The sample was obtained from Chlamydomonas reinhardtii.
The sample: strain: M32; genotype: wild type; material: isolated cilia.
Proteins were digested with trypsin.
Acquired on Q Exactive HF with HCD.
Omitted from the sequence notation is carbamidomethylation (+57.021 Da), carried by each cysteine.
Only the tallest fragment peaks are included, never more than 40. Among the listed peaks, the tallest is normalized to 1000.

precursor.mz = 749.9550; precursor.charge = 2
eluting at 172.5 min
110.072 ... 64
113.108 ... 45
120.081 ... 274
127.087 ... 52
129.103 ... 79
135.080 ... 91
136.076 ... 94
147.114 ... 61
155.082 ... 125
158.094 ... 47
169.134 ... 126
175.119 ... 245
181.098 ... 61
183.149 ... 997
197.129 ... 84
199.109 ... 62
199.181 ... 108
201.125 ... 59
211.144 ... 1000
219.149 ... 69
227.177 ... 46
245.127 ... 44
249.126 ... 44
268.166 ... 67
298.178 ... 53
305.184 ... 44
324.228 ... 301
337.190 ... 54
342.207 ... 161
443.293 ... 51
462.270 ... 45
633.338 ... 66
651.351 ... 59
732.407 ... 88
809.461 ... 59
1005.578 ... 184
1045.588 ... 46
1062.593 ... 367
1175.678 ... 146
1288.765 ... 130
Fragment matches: 211.144 -> b2 | 183.149 -> a2 | 1062.593 -> y10 | 324.228 -> b3 | 120.081 -> Imm-F | 175.119 -> y1 | 1005.578 -> y9 | 1175.678 -> y11 | 1288.765 -> y12 | 169.134 -> int. PV-CO | 155.082 -> int. GP | 199.181 -> int. IL-CO | 197.129 -> int. PV | 268.166 -> int. IGP | 201.125 -> int. VT | 298.178 -> int. PVT | 127.087 -> int. GP-CO | 158.094 -> y1-NH3 | 227.177 -> int. IL | 462.270 -> y4 | 249.126 -> int. TF | 245.127 -> y2-NH3
Likeliest peptide: PILIGPVTFVSLSR
Estimated probability: 0.99
Modifications: none | Formula: C71H119N17O18 | Theoretical neutral mass: 1497.8919 Da | Mass error: +2.4 ppm | Matched intensity: 78% | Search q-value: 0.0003 | Cleavage: one end was not made by the enzyme | Order not fixed by the main ion series: P1-I2, P6-V10, S11-S13